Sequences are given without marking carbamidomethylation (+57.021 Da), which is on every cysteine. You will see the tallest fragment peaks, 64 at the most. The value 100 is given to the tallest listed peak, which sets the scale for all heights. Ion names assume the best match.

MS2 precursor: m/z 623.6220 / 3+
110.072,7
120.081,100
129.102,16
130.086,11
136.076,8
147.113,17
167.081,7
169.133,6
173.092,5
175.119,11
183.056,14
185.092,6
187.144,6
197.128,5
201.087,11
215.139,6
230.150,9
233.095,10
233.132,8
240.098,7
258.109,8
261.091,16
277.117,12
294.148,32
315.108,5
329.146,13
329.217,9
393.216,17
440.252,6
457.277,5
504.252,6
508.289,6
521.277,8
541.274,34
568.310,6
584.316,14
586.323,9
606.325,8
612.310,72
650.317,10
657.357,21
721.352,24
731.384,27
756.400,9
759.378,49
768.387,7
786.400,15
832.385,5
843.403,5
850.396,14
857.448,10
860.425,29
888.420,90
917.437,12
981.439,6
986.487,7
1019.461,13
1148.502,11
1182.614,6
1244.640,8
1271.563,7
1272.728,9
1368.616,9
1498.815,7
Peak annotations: imm(F) (120.081), y1-H2O (129.102), y1-NH3 (130.086), y1 (147.113), int(EA-CO) (173.092), int(EA) (201.087), y2-CH4SO (230.150), int(EM-CO) (233.095), int(EQ-H2O) (240.098), int(EQ) (258.109), int(EM) (261.091), int(FE) (277.117), y2 (294.148), int(AEQ) (329.146), y3-CH4SO (329.217), y3 (393.216), y4-CH4SO (457.277), y4-NH3 (504.252), y4 (521.277), b5 (541.274), a6 (584.316), y5-CH4SO (586.323), b6 (612.310), y5 (650.317), y6-CH4SO (657.357), y6 (721.352), a7 (731.384), b7 (759.378), y7-CH4SO (786.400), y7-H2O (832.385), y7 (850.396), a8 (860.425), b8 (888.420), y8-CH4SO (917.437), y8 (981.439), b9 (1019.461), b10 (1148.502)
Call: RPASEAFEMEAEQVM[Oxidation]K, probability 99%
Molecular formula: C78H125N21O28S2
Explained intensity: 80%
Backbone bonds with an ion: 11 of 15
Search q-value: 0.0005
Source protein: CD2 antigen cytoplasmic tail-binding protein 2 homolog (LOC118274300, A0A2H1VR29)

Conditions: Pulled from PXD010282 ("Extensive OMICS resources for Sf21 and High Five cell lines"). Species listed for the study: Spodoptera frugiperda and Trichoplusia ni. Recorded for this sample: strain: Sf21; material: cells; extract: tryptic peptides, high pH reversed-phase prefractionated; method: MaxQuant Andromeda peak list, HCD FTMS. Enzyme: trypsin. Multiply charged fragments may be listed at their singly charged m/z, since the data were charge-deconvoluted.